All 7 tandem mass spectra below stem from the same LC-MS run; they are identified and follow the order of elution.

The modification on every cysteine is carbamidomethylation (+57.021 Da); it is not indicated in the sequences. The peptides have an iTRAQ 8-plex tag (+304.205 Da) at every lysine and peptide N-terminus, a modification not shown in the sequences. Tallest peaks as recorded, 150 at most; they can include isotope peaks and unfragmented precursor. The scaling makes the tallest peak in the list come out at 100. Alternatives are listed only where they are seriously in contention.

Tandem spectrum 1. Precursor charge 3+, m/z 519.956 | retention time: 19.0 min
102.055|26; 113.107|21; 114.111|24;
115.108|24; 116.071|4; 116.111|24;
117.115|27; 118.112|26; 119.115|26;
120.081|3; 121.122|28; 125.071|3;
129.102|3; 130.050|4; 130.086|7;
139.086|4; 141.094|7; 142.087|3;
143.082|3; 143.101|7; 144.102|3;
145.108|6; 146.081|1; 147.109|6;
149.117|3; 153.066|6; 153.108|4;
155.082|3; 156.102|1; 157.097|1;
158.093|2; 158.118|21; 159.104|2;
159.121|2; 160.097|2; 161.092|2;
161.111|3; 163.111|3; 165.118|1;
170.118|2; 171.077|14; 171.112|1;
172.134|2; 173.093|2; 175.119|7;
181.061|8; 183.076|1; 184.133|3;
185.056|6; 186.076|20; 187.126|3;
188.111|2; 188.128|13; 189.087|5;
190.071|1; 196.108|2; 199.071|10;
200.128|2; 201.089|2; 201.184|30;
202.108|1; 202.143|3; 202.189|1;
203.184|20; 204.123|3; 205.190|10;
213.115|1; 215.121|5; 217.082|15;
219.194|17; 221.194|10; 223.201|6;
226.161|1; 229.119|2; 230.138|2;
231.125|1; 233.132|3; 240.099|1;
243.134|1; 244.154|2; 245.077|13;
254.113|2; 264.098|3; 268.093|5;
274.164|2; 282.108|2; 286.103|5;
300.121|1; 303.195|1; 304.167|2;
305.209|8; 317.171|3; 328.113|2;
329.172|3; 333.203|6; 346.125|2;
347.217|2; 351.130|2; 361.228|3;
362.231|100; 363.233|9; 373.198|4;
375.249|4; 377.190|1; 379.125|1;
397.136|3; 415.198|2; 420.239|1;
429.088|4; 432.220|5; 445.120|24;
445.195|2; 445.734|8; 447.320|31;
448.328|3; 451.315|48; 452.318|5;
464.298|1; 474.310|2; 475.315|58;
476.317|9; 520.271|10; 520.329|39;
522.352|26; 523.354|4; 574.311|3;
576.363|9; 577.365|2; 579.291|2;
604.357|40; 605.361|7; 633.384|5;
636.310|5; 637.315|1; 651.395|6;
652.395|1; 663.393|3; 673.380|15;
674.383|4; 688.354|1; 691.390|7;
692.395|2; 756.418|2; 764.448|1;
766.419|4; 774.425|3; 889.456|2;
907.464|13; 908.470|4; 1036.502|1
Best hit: GIESTDEAK (very high, 99%)
Ion assignments:
102.055: immonium E
113.107: reporter
114.111: reporter
115.108: reporter
116.111: reporter
117.115: reporter
118.112: reporter
119.115: reporter
121.122: reporter
161.092: ST-CO internal
171.077: ST-H2O internal
173.093: EA-CO internal
183.076: EA-H2O internal
189.087: ST internal
199.071: ES-H2O internal
201.089: EA internal
217.082: ES internal
226.161: y1^2
243.134: IE internal
245.077: DE internal
305.209: intact tag
328.113: TDE-H2O internal
346.125: TDE internal
362.231: b1
363.233: b1 iso1
447.320: a2
448.328: a2 iso1
451.315: y1
452.318: y1 iso1
475.315: b2
476.317: b2 iso1
522.352: y2
523.354: y2 iso1
576.363: a3
577.365: a3 iso1
604.357: b3
605.361: b3 iso1
633.384: y3-H2O
651.395: y3
652.395: y3 iso1
663.393: a4
673.380: b4-H2O
674.383: b4-H2O iso1
691.390: b4
692.395: b4 iso1
766.419: y4
774.425: b5-H2O
889.456: b6-H2O
907.464: b6
908.470: b6 iso1
1036.502: b7

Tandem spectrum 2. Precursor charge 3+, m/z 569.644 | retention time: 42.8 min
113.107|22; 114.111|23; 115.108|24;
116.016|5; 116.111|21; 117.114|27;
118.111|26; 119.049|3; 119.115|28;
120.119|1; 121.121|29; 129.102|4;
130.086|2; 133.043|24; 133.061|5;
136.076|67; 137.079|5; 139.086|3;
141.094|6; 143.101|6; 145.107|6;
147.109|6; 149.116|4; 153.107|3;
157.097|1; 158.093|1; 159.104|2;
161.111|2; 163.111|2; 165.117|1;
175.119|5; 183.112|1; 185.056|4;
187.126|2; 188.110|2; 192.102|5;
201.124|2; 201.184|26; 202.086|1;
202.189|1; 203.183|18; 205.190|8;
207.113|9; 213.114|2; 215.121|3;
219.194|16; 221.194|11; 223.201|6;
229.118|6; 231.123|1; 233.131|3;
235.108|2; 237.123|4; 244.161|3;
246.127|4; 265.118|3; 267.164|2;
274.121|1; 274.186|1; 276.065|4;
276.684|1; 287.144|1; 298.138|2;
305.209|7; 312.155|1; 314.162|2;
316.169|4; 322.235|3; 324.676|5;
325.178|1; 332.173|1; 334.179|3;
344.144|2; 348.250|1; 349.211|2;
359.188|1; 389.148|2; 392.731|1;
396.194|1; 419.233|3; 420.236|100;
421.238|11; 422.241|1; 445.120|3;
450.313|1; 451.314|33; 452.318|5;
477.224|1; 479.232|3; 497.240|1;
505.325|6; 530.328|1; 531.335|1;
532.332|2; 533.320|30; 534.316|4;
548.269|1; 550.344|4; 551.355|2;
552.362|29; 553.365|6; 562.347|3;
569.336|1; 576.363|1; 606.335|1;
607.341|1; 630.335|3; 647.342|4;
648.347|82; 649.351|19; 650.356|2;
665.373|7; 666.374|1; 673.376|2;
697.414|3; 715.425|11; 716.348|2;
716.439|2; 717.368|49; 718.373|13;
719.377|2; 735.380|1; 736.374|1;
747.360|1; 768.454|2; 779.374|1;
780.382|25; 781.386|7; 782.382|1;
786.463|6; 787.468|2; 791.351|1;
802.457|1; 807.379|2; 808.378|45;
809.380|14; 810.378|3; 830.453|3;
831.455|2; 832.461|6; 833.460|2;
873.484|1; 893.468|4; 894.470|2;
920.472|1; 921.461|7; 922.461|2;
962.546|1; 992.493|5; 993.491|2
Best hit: DIDCIAYTK (very high, 99%)
Ion assignments:
113.107: reporter
114.111: reporter
115.108: reporter
116.111: reporter
117.114: reporter
118.111: reporter
119.115: reporter
120.119: reporter
121.121: reporter
133.043: immonium C(cam)
136.076: immonium Y
137.079: immonium Y iso1
201.124: ID-CO internal
207.113: AY-CO internal
229.118: ID internal
235.108: AY internal
237.123: YT-CO internal
246.127: CI-CO internal
265.118: YT internal
274.121: CI internal
276.065: DC internal
276.684: y2^2
305.209: intact tag
349.211: y3-H2O^2
389.148: IDC internal
420.236: b1
421.238: b1 iso1
422.241: b1 iso2
451.314: y1
452.318: y1 iso1
505.325: a2
533.320: b2
534.316: b2 iso1
552.362: y2
553.365: y2 iso1
630.335: b3-H2O
648.347: b3
649.351: b3 iso1
650.356: b3 iso2
697.414: y3-H2O
715.425: y3
716.439: y3 iso1
768.454: y4-H2O
780.382: a4
781.386: a4 iso1
782.382: a4 iso2
786.463: y4
787.468: y4 iso1
808.378: b4
809.380: b4 iso1
810.378: b4 iso2
893.468: a5
894.470: a5 iso1
921.461: b5
922.461: b5 iso1
992.493: b6
993.491: b6 iso1

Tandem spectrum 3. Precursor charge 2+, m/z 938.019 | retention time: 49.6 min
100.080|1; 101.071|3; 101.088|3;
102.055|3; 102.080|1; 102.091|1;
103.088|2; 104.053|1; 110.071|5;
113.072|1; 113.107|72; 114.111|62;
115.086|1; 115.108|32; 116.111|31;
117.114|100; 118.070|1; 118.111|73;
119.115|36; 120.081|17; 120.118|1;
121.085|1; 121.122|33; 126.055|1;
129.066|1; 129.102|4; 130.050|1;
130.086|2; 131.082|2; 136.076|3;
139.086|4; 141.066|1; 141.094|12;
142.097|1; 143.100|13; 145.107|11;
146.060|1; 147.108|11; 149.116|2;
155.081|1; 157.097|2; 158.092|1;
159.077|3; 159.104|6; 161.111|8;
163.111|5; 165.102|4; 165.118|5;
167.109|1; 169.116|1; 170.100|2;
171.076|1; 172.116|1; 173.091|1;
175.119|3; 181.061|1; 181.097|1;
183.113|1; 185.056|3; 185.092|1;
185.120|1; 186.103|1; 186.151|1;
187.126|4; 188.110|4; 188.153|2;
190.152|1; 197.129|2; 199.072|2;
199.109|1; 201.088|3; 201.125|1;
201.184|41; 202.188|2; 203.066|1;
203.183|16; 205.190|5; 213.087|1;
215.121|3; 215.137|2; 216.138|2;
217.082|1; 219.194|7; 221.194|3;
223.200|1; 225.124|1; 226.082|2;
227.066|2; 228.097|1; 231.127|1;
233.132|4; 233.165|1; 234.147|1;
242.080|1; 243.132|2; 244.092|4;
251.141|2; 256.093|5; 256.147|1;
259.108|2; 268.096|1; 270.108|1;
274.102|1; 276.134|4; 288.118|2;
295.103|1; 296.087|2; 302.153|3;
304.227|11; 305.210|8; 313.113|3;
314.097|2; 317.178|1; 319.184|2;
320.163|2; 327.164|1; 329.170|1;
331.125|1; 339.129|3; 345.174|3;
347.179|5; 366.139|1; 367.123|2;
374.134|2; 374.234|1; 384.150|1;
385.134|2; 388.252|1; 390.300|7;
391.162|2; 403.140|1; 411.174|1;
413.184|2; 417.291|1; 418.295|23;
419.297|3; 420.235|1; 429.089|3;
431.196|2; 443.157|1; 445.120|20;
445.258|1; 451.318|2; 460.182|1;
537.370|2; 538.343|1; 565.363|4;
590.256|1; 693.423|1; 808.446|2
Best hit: IFQDSAELESK (high, 90%)
Ion assignments:
101.071: immonium Q
102.055: immonium E
113.107: reporter
114.111: reporter
115.108: reporter
116.111: reporter
117.114: reporter
118.111: reporter
119.115: reporter
120.118: reporter
121.122: reporter
305.210: intact tag
390.300: a1
418.295: b1
419.297: b1 iso1
451.318: y1
537.370: a2
538.343: y2
565.363: b2
693.423: b3
808.446: b4

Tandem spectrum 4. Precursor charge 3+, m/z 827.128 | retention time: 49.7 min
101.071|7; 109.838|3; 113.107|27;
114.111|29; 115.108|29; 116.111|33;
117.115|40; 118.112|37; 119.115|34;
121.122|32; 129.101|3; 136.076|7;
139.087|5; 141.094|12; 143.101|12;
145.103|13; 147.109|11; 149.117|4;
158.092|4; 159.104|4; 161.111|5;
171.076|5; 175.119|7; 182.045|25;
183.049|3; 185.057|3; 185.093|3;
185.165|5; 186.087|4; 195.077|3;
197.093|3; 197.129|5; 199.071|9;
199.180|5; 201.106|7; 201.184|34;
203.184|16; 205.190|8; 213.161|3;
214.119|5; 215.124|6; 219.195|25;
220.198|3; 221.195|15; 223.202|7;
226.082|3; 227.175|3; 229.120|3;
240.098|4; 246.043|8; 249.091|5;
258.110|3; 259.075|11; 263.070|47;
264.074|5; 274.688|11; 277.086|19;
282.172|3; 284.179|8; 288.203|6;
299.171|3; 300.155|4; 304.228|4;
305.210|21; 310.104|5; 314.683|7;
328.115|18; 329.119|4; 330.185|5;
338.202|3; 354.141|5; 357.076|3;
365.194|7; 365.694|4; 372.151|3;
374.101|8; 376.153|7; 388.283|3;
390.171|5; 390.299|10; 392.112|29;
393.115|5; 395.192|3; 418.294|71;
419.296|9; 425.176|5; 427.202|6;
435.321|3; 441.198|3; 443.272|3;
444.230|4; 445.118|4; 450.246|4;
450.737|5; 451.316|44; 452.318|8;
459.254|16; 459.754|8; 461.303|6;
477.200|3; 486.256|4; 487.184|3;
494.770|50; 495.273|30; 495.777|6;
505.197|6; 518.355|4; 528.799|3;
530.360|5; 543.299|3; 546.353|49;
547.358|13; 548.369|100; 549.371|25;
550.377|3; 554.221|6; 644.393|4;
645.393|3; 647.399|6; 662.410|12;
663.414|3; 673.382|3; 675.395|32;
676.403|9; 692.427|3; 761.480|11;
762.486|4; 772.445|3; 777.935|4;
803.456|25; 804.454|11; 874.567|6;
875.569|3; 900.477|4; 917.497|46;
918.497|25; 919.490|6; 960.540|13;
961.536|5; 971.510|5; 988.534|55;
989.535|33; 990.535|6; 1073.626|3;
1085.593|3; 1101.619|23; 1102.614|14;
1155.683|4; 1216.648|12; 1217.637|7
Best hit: LQEQNAIDM[+15.9949]EIIVNPK (very high, 99%)
Ion assignments:
101.071: immonium Q
113.107: reporter
114.111: reporter
115.108: reporter
116.111: reporter
117.115: reporter
118.112: reporter
119.115: reporter
121.122: reporter
158.092: NA-CO internal
185.165: IV-CO internal
186.087: NA internal
199.180: II-CO internal
213.161: IV internal
214.119: VN internal
227.175: II internal
229.120: ID internal
240.098: QE-H2O internal
249.091: M[+15.9949]E-CO internal
258.110: QE internal
259.075: M[+15.9949]E-H2O internal
263.070: DM[+15.9949] internal
264.074: DM[+15.9949] internal iso1
274.688: y2^2
277.086: M[+15.9949]E internal
299.171: NAI internal
300.155: AID internal
305.210: intact tag
354.141: EQN-H2O internal
372.151: EQN internal
374.101: DM[+15.9949]E-H2O internal
376.153: IDM[+15.9949] internal
390.171: M[+15.9949]EI internal
390.299: a1
392.112: DM[+15.9949]E internal
393.115: DM[+15.9949]E internal iso1
418.294: b1
419.296: b1 iso1
451.316: y1
452.318: y1 iso1
505.197: IDM[+15.9949]E internal
518.355: a2
530.360: y2-H2O
546.353: b2
547.358: b2 iso1
548.369: y2
549.371: y2 iso1
550.377: y2 iso2
644.393: y3-H2O
645.393: y3-H2O iso1
647.399: a3
662.410: y3
663.414: y3 iso1
675.395: b3
676.403: b3 iso1
761.480: y4
762.486: y4 iso1
803.456: b4
804.454: b4 iso1
874.567: y5
875.569: y5 iso1
900.477: b5-NH3
917.497: b5
918.497: b5 iso1
919.490: b5 iso2
960.540: a6
961.536: a6 iso1
971.510: b6-NH3
988.534: b6
989.535: b6 iso1
990.535: b6 iso2
1073.626: a7
1101.619: b7
1102.614: b7 iso1
1216.648: b8
1217.637: b8 iso1

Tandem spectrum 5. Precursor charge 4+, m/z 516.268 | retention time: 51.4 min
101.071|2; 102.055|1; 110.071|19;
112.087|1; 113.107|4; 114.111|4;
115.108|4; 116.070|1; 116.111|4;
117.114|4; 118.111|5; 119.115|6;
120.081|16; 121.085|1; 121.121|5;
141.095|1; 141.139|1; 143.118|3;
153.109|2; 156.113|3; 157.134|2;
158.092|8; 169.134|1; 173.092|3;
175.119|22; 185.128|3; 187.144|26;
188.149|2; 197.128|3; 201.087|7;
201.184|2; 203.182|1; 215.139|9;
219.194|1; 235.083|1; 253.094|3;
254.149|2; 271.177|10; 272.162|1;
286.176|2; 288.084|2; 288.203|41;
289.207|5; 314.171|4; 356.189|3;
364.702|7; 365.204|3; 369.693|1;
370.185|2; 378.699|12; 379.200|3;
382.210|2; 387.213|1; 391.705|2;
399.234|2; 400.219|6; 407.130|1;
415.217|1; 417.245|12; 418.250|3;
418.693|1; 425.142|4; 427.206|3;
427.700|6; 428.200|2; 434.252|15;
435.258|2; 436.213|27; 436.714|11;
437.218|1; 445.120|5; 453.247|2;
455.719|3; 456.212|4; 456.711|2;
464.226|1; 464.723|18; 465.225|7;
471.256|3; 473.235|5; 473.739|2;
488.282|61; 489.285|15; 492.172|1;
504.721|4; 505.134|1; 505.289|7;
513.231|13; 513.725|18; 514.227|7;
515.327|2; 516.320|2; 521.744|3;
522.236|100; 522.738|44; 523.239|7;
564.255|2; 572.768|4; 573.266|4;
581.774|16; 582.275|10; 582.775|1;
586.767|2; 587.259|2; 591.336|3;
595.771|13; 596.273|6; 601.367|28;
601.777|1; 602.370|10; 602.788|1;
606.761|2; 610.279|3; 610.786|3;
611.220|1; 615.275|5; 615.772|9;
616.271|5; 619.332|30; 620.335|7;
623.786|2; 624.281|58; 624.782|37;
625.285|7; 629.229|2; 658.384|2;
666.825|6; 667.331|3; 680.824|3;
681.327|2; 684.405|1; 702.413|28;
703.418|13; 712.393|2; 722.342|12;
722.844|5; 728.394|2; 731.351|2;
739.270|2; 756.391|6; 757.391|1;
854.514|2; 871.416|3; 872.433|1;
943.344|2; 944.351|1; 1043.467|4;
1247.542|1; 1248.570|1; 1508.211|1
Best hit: EANHDGDFGITLAELR (very high, 99%)
Ion assignments:
102.055: immonium E
110.071: immonium H
112.087: immonium R-NH3
113.107: reporter
114.111: reporter
115.108: reporter
116.111: reporter
117.114: reporter
118.111: reporter
119.115: reporter
121.121: reporter
157.134: LA-CO internal
158.092: y1-NH3
173.092: AE-CO internal
175.119: y1
185.128: LA internal
187.144: IT-CO internal
188.149: IT-CO internal iso1
197.128: IT-H2O internal
201.087: AE internal
215.139: IT internal
253.094: HD internal
254.149: GIT-H2O internal
271.177: y2-NH3
272.162: GIT internal
286.176: TLA internal
288.084: DGD internal
288.203: y2
289.207: y2 iso1
314.171: LAE internal
369.693: b4-H2O^2
370.185: b4-NH3^2
378.699: b4^2
379.200: b4^2 iso1
399.234: y3-H2O
400.219: y3-NH3
415.217: TLAE internal
417.245: y3
418.250: y3 iso1
425.142: HDGD internal
427.206: b5-H2O^2
427.700: b5-NH3^2
428.200: b5-NH3^2 iso1
434.252: b1
435.258: b1 iso1
436.213: b5^2
436.714: b5^2 iso1
437.218: b5^2 iso2
455.719: b6-H2O^2
456.212: b6-NH3^2
456.711: b6-NH3^2 iso1
464.723: b6^2
465.225: b6^2 iso1
471.256: y4-NH3
488.282: y4
489.285: y4 iso1
505.289: b2
513.231: b7-H2O^2
513.725: b7-NH3^2
514.227: b7-NH3^2 iso1
522.236: b7^2
522.738: b7^2 iso1
523.239: b7^2 iso2
586.767: b8-H2O^2
587.259: b8-NH3^2
591.336: a3
595.771: b8^2
596.273: b8^2 iso1
601.367: y5
602.370: y5 iso1
615.275: b9-H2O^2
615.772: b9-NH3^2
616.271: b9-NH3^2 iso1
619.332: b3
620.335: b3 iso1
624.281: b9^2
624.782: b9^2 iso1
625.285: b9^2 iso2
680.824: b10^2
681.327: b10^2 iso1
684.405: y6-H2O
702.413: y6
703.418: y6 iso1
728.394: a4
731.351: b11^2
756.391: b4
757.391: b4 iso1
854.514: y8-H2O
871.416: b5
872.433: b5 iso1
1043.467: b7
1247.542: b9

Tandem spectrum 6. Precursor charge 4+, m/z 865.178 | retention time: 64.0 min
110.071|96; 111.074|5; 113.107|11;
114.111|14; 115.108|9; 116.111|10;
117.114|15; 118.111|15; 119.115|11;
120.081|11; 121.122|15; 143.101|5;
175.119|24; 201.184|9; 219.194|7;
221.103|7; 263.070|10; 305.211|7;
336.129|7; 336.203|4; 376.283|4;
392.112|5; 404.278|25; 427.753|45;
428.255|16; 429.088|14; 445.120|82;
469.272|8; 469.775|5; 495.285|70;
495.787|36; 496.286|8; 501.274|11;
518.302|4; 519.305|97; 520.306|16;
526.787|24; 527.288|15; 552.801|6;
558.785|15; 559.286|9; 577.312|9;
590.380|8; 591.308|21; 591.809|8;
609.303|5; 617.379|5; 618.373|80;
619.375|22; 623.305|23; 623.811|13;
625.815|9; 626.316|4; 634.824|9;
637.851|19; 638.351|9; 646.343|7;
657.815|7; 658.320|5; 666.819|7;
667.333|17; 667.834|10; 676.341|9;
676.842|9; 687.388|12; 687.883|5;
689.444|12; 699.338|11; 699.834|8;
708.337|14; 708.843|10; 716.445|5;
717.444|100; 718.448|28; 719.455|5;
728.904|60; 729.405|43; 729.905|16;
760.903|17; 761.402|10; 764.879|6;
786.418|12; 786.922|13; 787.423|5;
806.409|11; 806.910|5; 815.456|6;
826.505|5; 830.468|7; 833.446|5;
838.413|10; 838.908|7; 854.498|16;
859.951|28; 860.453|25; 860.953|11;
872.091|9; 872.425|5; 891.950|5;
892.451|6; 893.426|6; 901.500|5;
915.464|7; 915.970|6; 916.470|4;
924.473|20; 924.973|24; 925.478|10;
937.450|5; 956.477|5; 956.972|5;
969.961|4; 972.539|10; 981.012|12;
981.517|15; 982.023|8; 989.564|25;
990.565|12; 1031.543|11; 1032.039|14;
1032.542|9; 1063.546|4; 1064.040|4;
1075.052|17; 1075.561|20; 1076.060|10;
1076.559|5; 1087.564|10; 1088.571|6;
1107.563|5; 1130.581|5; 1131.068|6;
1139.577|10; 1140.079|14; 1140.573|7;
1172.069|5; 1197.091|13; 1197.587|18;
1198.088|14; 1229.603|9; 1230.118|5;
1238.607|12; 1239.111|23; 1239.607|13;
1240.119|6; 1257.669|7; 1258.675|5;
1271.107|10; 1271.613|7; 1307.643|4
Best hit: VDVVHM[+15.9949]DESTLEFDM[+15.9949]VGIDAAIANAFRR (very high, 99%)
Ion assignments:
110.071: immonium H
111.074: immonium H iso1
113.107: reporter
114.111: reporter
115.108: reporter
116.111: reporter
117.114: reporter
118.111: reporter
119.115: reporter
121.122: reporter
175.119: y1
263.070: M[+15.9949]D internal
305.211: intact tag
336.203: VVH internal
376.283: a1
392.112: M[+15.9949]DE internal
404.278: b1
427.753: b5^2
428.255: b5^2 iso1
495.285: y9^2
495.787: y9^2 iso1
496.286: y9^2 iso2
501.274: b6^2
519.305: b2
520.306: b2 iso1
552.801: y10^2
558.785: b7^2
559.286: b7^2 iso1
590.380: a3
618.373: b3
619.375: b3 iso1
623.305: b8^2
623.811: b8^2 iso1
637.851: y12^2
638.351: y12^2 iso1
646.343: y5-NH3
657.815: b9-H2O^2
658.320: b9-H2O^2 iso1
666.819: b9^2
687.388: y13^2
687.883: y13^2 iso1
689.444: a4
708.337: b10-H2O^2
708.843: b10-H2O^2 iso1
717.444: b4
718.448: b4 iso1
719.455: b4 iso2
728.904: y14-CH4SO^2
729.405: y14-CH4SO^2 iso1
729.905: y14-CH4SO^2 iso2
760.903: y14^2
761.402: y14^2 iso1
764.879: b11-H2O^2
826.505: a5
830.468: y7-NH3
838.413: b12^2
838.908: b12^2 iso1
854.498: b5
859.951: y16-CH4SO^2
860.453: y16-CH4SO^2 iso1
860.953: y16-CH4SO^2 iso2
891.950: y16^2
892.451: y16^2 iso1
901.500: y8-NH3
924.473: y17-CH4SO^2
924.973: y17-CH4SO^2 iso1
925.478: y17-CH4SO^2 iso2
956.477: y17^2
956.972: y17^2 iso1
972.539: y9-NH3
989.564: y9
990.565: y9 iso1
1031.543: y19-CH4SO^2
1032.039: y19-CH4SO^2 iso1
1032.542: y19-CH4SO^2 iso2
1063.546: y19^2
1064.040: y19^2 iso1
1087.564: y10-NH3
1088.571: y10-NH3 iso1
1257.669: y12-NH3
1258.675: y12-NH3 iso1

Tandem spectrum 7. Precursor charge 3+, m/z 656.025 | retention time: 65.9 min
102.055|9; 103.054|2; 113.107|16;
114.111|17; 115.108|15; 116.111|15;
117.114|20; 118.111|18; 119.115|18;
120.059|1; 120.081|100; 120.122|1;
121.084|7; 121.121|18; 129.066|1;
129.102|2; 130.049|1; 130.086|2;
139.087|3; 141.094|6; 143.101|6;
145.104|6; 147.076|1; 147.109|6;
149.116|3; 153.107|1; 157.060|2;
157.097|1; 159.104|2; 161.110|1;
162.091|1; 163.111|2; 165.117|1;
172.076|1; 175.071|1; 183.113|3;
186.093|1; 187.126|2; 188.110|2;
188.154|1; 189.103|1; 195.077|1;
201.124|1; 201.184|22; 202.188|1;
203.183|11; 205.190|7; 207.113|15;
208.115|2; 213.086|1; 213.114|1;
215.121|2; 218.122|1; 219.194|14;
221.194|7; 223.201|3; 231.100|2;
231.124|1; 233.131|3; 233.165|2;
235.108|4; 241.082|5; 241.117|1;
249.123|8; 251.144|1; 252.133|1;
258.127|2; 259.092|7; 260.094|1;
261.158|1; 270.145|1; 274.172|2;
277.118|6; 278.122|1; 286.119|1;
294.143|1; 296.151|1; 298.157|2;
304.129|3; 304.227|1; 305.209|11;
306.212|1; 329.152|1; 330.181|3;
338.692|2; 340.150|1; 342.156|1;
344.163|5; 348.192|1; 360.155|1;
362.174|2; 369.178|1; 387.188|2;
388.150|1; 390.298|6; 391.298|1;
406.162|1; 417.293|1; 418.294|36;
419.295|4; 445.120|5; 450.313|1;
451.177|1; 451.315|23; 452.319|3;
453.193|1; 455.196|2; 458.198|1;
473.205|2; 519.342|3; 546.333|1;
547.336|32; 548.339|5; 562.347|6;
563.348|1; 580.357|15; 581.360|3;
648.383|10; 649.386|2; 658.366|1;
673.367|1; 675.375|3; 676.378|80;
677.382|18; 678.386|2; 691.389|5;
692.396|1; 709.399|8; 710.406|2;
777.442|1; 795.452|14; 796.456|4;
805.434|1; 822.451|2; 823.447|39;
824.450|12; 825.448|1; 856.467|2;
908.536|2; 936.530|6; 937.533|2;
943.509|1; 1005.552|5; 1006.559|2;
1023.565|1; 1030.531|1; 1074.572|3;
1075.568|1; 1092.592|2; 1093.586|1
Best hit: IEEFLSSFEEK (very high, 99%)
Ion assignments:
102.055: immonium E
113.107: reporter
114.111: reporter
115.108: reporter
116.111: reporter
117.114: reporter
118.111: reporter
119.115: reporter
120.122: reporter
121.121: reporter
147.076: SS-CO internal
157.060: SS-H2O internal
175.071: SS internal
183.113: LS-H2O internal
201.124: LS internal
207.113: SF-CO internal
208.115: SF-CO internal iso1
231.100: EE-CO internal
233.165: FL-CO internal
235.108: SF internal
241.082: EE-H2O internal
249.123: EF-CO internal
259.092: EE internal
260.094: EE internal iso1
261.158: FL internal
277.118: EF internal
278.122: EF internal iso1
305.209: intact tag
306.212: intact tag iso1
330.181: FLS-H2O internal
348.192: FLS internal
388.150: EEF-H2O internal
390.298: a1
391.298: a1 iso1
406.162: EEF internal
418.294: b1
419.295: b1 iso1
451.177: SSFE internal
451.315: y1
452.319: y1 iso1
519.342: a2
547.336: b2
548.339: b2 iso1
562.347: y2-H2O
563.348: y2-H2O iso1
580.357: y2
581.360: y2 iso1
648.383: a3
649.386: a3 iso1
658.366: b3-H2O
676.378: b3
677.382: b3 iso1
678.386: b3 iso2
691.389: y3-H2O
692.396: y3-H2O iso1
709.399: y3
710.406: y3 iso1
795.452: a4
796.456: a4 iso1
805.434: b4-H2O
823.447: b4
824.450: b4 iso1
825.448: b4 iso2
856.467: y4
908.536: a5
936.530: b5
937.533: b5 iso1
1005.552: b6-H2O
1006.559: b6-H2O iso1
1023.565: b6
1030.531: y6

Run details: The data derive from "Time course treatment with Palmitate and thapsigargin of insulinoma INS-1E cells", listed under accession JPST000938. This sample is of Rattus rattus origin. Proteins digested, iTRAQ 8-plex labelled, pooled, fractionated by liquid chromatography (fractions each run separately), analysed by LC-MS/MS on LTQ Orbitrap Velos. Experimental condition: material: INS-1E insulinoma cells; strain: INS-1E. Proteolytic enzyme: trypsin. Spectra were recorded on LTQ Orbitrap Velos using HCD fragmentation.